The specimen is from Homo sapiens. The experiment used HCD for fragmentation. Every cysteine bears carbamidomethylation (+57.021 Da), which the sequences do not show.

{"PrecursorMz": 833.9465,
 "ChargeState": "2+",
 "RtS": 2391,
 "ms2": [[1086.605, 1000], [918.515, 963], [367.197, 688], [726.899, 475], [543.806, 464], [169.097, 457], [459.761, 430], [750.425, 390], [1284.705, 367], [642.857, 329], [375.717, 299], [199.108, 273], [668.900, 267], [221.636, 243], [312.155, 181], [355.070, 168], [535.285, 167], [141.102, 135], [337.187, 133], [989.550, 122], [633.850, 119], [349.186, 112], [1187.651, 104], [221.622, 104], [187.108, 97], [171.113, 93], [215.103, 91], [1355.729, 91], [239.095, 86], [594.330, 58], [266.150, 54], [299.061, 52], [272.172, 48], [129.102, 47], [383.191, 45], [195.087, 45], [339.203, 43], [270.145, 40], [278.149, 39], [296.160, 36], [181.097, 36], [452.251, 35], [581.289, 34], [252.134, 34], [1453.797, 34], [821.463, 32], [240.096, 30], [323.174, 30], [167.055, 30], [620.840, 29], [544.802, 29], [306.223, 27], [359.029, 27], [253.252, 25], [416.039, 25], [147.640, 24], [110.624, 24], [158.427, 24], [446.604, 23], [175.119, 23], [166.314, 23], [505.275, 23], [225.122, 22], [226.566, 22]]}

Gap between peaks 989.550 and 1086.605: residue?
They sit 97.055 apart, and that matches proline (P) (residue mass 97.053).

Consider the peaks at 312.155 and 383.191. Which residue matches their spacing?
The observed gap, 71.036, agrees with the residue mass of alanine (A), 71.037.

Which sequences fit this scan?
DVPAPTPAPAPPAAAAPR
How sure: 99%
Other contenders: -

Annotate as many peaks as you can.
y12	1086.605
y10	918.515
internal-PAPT	367.197
y16 2+	726.899
y12 2+	543.806
internal-PA	169.097
y10 2+	459.761
y8	750.425
y14	1284.705
y14 2+	642.857
internal-PT	199.108
b3	312.155
internal-PAPTPA	535.285
internal-PA-CO	141.102
internal-PAPA	337.187
y11	989.550
y14-H2O 2+	633.850
y13	1187.651
a2	187.108
internal-PT-CO	171.113
b2	215.103
y13 2+	594.330
internal-PAP	266.150
y2	272.172
b4	383.191
internal-APT	270.145
internal-PTP-H2O	278.149
internal-PTP	296.160
internal-PT-H2O	181.097
b6	581.289
internal-APT-H2O	252.134
y9	821.463
y1	175.119
internal-PAPPAA	505.275

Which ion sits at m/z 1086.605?
Ion: y12. m/z: 1086.605. Corresponds to the last 12 residues (PAPAPPAAAAPR), charge 1+.

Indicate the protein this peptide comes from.
Flt3-interacting zinc finger protein 1 (FIZ1, Q96SL8), residues 3 to 20.

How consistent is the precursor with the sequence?
Error -3.2 ppm vs. calculated m/z 833.9492.

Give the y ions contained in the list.
y1, y2, y8, y9, y10, y11, y12, y13, y14 and y16.